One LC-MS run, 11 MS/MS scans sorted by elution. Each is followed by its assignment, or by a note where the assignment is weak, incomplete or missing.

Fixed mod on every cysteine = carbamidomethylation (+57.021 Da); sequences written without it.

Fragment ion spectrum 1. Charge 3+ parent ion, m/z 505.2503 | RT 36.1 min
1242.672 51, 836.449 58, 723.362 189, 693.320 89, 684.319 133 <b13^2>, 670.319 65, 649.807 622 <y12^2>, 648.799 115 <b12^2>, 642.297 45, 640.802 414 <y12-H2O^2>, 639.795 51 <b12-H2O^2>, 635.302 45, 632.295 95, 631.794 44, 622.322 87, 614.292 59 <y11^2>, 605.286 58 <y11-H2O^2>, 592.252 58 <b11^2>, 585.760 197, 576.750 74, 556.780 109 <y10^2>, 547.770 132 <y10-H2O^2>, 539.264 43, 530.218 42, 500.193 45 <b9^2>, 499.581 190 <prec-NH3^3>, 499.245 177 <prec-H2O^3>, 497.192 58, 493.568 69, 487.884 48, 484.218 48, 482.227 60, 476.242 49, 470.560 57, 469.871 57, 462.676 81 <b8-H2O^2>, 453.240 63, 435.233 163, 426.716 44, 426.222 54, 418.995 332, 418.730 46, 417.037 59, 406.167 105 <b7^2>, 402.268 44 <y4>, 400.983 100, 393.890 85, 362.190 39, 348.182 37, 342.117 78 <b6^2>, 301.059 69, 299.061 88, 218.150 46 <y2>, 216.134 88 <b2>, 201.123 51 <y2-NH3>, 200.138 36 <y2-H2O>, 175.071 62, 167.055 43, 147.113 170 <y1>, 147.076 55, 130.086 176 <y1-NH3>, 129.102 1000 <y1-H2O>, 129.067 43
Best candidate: SKADQDKMGIALAK with a calcium ion in place of two protons (+37.947 Da); the site is not settled
ID confidence: fairly confident

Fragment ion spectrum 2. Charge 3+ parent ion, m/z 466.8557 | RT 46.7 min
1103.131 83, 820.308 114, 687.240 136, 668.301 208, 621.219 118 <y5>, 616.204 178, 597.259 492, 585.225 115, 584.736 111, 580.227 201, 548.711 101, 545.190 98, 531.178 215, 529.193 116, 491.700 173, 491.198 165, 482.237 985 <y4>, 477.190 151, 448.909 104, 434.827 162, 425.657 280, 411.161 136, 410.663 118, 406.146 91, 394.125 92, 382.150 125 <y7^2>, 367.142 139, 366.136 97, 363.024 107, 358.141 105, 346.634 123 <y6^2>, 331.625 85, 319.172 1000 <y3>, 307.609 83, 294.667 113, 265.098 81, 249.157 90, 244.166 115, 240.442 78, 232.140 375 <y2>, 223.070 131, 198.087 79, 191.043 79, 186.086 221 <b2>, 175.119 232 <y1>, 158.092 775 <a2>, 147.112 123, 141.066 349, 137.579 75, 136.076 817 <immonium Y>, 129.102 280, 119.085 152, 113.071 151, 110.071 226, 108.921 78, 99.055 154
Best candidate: NAADYTAADYSGR with an aluminium ion in place of three protons (+23.958 Da); the site is not settled
ID confidence: fairly confident

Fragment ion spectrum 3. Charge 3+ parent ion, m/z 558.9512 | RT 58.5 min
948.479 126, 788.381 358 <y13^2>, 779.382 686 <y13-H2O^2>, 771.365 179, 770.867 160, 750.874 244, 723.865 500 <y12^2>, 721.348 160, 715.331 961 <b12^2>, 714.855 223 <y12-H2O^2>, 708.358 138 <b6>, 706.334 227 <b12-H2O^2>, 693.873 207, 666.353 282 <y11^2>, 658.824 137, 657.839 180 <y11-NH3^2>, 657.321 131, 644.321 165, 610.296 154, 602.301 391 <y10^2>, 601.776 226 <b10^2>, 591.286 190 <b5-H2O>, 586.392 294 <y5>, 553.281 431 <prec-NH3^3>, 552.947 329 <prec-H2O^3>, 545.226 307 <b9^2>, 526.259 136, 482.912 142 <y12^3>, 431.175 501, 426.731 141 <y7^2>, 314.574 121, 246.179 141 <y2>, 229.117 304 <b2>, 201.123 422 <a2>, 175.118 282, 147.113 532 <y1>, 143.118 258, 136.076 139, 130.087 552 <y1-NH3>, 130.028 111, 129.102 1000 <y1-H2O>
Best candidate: VEDKHVDVEIINVK with a calcium ion in place of two protons (+37.947 Da) (unlocalised)
ID confidence: fairly confident

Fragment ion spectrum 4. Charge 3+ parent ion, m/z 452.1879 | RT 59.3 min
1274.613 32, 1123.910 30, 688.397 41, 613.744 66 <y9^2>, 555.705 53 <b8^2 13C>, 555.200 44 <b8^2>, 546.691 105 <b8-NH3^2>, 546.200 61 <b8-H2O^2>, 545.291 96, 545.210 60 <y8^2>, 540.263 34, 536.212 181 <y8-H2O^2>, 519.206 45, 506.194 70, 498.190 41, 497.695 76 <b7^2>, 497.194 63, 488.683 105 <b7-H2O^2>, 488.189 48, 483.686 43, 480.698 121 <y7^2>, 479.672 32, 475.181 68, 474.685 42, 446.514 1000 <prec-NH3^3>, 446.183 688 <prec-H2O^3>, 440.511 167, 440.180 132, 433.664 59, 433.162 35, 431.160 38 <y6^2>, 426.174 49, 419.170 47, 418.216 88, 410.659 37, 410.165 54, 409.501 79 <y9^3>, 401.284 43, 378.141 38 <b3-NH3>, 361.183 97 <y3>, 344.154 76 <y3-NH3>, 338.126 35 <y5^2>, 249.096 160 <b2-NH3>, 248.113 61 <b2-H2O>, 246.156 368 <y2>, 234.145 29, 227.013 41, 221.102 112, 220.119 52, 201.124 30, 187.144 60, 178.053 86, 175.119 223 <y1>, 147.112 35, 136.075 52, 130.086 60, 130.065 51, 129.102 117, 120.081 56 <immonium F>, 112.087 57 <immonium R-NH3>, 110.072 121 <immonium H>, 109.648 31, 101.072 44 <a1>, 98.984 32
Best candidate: QHEVWFEDAR + a calcium ion in place of two protons (+37.947 Da) (site open)
ID confidence: fairly confident

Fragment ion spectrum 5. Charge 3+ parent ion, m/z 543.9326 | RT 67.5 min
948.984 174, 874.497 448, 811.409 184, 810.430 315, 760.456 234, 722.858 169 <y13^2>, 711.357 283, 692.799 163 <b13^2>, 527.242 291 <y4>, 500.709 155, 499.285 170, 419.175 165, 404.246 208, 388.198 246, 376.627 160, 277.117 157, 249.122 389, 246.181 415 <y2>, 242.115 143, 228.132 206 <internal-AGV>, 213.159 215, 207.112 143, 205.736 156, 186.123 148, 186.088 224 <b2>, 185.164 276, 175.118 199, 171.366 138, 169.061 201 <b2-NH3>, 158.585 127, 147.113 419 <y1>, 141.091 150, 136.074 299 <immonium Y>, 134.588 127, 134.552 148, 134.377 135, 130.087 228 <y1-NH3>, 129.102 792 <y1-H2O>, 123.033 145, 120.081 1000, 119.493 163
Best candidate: GQGAGVEDLYIKDVK with a calcium ion in place of two protons (+37.947 Da) (unlocalised)
ID confidence: tentative

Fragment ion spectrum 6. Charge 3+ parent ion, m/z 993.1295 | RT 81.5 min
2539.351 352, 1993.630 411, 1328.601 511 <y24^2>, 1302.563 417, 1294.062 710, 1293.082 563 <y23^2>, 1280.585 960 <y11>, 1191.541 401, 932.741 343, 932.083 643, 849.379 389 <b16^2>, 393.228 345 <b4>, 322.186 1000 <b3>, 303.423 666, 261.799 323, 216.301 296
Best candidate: AIHAGFTSVMIDASHHPFEENVETTSK + a sodium ion in place of a proton (+21.982 Da) (site open)
ID confidence: tentative

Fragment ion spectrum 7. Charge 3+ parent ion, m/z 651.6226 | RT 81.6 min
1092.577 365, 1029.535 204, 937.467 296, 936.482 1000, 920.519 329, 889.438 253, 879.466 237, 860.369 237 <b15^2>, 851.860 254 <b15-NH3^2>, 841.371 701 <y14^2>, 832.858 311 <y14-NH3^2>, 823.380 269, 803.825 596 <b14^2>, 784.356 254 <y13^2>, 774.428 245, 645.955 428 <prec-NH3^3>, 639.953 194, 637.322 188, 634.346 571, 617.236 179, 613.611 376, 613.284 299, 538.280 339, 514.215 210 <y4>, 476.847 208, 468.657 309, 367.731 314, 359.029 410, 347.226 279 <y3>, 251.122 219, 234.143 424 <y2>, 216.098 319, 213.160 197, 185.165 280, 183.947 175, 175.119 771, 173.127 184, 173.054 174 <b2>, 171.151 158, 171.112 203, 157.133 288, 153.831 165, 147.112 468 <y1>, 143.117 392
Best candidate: DGVNSFYDKNADLELSK + a calcium ion in place of two protons (+37.947 Da) (site open)
ID confidence: tentative

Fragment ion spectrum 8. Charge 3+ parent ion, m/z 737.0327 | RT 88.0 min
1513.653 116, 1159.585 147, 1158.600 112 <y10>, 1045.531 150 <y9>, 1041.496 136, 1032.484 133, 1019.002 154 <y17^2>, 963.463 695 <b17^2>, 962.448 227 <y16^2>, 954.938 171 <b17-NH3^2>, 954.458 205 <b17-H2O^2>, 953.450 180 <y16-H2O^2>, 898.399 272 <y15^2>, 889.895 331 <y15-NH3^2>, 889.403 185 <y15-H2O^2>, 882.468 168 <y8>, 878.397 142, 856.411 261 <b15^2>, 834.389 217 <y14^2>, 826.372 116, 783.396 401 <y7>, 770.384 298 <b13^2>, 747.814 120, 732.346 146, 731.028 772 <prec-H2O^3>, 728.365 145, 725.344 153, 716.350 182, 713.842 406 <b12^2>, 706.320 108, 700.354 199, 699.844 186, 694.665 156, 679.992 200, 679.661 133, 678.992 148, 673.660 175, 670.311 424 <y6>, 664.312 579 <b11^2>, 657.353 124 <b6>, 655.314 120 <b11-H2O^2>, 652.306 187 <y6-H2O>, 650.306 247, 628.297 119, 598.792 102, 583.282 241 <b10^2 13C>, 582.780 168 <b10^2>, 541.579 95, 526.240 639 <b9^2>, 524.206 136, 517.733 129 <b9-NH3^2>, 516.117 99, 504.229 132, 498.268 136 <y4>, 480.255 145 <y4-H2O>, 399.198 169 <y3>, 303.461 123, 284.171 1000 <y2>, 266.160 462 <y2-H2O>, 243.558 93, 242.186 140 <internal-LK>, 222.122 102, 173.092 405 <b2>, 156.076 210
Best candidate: TALKQDQLDLYVIGDVDHK + a calcium ion in place of two protons (+37.947 Da) (site open)
ID confidence: fairly confident

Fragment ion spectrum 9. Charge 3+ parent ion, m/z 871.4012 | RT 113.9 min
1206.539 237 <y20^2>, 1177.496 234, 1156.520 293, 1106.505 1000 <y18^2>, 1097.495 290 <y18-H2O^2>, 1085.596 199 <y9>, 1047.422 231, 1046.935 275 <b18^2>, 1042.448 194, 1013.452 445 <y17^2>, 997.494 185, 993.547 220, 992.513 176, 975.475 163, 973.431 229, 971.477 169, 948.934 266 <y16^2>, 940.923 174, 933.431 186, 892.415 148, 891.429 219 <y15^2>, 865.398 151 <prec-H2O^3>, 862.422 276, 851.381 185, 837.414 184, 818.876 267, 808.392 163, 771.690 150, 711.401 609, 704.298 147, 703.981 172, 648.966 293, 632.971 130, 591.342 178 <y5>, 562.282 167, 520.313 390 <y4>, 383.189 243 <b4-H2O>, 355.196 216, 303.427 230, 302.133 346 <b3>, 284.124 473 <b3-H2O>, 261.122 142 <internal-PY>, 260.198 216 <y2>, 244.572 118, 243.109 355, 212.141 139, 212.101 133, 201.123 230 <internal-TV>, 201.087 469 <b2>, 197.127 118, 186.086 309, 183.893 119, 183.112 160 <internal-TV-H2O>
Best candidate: AETVWEDAKEQSDFSLFAPYLK and a calcium ion in place of two protons (+37.947 Da), position not fixed by the fragments
ID confidence: tentative

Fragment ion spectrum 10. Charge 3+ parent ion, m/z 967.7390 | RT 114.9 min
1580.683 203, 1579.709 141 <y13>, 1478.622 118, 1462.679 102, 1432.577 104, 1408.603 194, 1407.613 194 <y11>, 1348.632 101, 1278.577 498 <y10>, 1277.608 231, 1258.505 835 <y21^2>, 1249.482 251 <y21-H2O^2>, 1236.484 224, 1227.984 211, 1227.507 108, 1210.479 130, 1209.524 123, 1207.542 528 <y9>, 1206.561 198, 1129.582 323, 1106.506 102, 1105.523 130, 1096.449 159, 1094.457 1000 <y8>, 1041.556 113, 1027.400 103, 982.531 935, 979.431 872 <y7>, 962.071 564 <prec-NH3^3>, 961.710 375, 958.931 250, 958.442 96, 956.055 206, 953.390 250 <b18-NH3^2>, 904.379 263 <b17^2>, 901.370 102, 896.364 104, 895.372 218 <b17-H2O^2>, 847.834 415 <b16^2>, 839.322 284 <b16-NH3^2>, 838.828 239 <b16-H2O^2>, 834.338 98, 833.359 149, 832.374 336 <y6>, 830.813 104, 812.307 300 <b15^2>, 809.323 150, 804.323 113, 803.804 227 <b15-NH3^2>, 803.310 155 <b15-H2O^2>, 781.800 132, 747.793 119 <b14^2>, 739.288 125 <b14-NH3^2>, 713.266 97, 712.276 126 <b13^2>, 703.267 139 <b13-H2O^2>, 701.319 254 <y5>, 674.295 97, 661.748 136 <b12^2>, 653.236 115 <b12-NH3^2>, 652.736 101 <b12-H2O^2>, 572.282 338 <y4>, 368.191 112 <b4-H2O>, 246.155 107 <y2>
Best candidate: EAGKPWNEADADTAEAIDFMEYYAR + a calcium ion in place of two protons (+37.947 Da) (site open)
ID confidence: fairly confident

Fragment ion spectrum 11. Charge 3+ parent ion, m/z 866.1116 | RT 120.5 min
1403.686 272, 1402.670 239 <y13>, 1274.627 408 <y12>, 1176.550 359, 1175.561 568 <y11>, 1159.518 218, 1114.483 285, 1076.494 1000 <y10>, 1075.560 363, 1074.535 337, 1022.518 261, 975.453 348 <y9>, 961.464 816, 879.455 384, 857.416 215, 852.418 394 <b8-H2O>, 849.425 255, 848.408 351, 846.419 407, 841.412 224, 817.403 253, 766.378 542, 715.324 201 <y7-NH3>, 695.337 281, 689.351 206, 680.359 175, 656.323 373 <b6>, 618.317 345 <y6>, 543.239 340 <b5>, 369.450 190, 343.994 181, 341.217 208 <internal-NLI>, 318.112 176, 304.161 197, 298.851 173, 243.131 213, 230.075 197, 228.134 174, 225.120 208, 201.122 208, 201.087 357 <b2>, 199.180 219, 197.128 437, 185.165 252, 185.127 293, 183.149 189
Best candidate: AEDNLIVDPIIQVVTENNSLAGDR with an M+1 precursor
ID confidence: leaning
Lower-ranked matches: AEDNLIVDPIIQ(+0.98)VVTENNSLAGDR, doubtful
The extra dalton could be deamidation or an isotope peak.

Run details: Sample: Bacillus atrophaeus ATCC 9372. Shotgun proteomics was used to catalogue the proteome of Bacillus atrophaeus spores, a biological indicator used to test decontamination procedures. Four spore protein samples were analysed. Conditions of this sample: strain: ATCC 9372; material: spores; extract: SDS-PAGE single band, trypsin digest. Cleavage enzyme: trypsin. Tandem mass spectra were obtained on Q Exactive HF.